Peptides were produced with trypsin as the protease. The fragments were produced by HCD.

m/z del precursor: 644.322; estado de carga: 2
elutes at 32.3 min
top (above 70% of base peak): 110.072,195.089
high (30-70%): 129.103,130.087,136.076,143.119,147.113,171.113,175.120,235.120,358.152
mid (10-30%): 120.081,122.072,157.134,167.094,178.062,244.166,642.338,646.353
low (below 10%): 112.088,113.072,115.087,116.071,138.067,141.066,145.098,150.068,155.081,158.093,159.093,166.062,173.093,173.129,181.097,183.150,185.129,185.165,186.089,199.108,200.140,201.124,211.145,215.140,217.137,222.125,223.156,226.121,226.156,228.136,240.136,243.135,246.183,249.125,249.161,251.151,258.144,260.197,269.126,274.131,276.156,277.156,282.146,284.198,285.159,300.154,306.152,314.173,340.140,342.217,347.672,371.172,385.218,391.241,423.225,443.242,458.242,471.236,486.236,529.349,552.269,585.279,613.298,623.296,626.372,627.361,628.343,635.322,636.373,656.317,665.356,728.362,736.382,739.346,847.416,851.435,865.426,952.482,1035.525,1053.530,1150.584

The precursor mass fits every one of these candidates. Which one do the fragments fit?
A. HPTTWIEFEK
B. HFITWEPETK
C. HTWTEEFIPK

Candidate A, HPTTWIEFEK. Matched b and y ions stand at 13 for A, 2 for B and 3 for C.

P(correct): 0.99
Marked peaks: 110.072 = Imm-H, 120.081 = Imm-F, 129.103 = y1-H2O, 130.087 = y1-NH3, 147.113 = y1, 159.093 = Imm-W, 235.120 = b2, 258.144 = y2-H2O, 276.156 = y2, 423.225 = y3, 486.236 = internal PTTW, 552.269 = y4, 623.296 = b5, 635.322 = precursor-H2O(2+), 665.356 = y5, 728.362 = internal PTTWIE, 736.382 = b6, 847.416 = b7-H2O, 851.435 = y6, 865.426 = b7, 952.482 = y7, 1035.525 = y8-H2O, 1053.530 = y8, 1150.584 = y9